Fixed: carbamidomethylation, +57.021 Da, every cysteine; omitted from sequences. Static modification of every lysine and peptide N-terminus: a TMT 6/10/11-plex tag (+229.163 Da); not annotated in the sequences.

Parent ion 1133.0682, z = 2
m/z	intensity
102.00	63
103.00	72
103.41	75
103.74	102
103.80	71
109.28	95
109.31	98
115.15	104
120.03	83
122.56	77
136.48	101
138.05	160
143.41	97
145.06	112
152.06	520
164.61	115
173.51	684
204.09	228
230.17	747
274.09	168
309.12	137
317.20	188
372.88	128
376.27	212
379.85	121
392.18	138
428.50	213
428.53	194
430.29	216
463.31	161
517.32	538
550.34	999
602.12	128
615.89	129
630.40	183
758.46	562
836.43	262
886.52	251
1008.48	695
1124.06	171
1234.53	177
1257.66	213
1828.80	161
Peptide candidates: {"SLSLQQQQDGDNGDSSK": 0.99}
Mods: only the fixed ones
Formula: C86[13C]8H155N25[15N]2O37
Mass error: -3.0 ppm
Matched intensity: 56%
Bonds covered: 11 of 16
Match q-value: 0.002
Protein: Ubiquitin carboxyl-terminal hydrolase 47 (USP47, Q96K76)
Residues: 882-898
Protein's organism: Homo sapiens
Measured neutral mass: 2264.122 Da
Residues whose order the peaks leave open: Q7-D9, G10-D11, N12-D14
Fragment ions:
230.17 → cleaved tag
317.20 → b(1)
376.27 → y(1)
430.29 → b(2)
463.31 → y(2)
517.32 → b(3)
550.34 → y(3)
630.40 → b(4)
758.46 → b(5)
836.43 → y(6)
886.52 → b(6)
1008.48 → y(8)
1124.06 → p-H2O++
1234.53 → y(10)-NH3
1257.66 → b(9)

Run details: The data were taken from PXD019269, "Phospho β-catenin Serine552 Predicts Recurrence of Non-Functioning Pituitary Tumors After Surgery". The material is from Homo sapiens. Phosphoproteomic comparison of non-functioning pituitary neuroendocrine tumours grouped as non-invasive/non-recurrent, invasive and recurrent, aiming to find phosphorylation markers of recurrence after surgery. Tumour lysates were pooled per subgroup, TMT 4-plex labelled, combined, fractionated into 12 fractions and each fraction run in duplicate. SDS lysis of frozen tumour tissue, pooling per subgroup, trypsin digestion, TMT 4-plex labelling, basic pH RP fractionation into 12 fractions, TiO2 phosphopeptide enrichment; nanoLC-MS/MS on Orbitrap Fusion/Velos, HCD, data-dependent. Conditions of this sample: material: pituitary tumour tissue; clinical group: non-functioning pituitary tumour; extract: TiO2 phosphopeptide enrichment; tmt channels: non-invasive/non-recurrent (126), invasive (127, 129), recurrent (130); fraction: bRPLC fraction 5. Proteins were digested with trypsin. Dissociation method: HCD.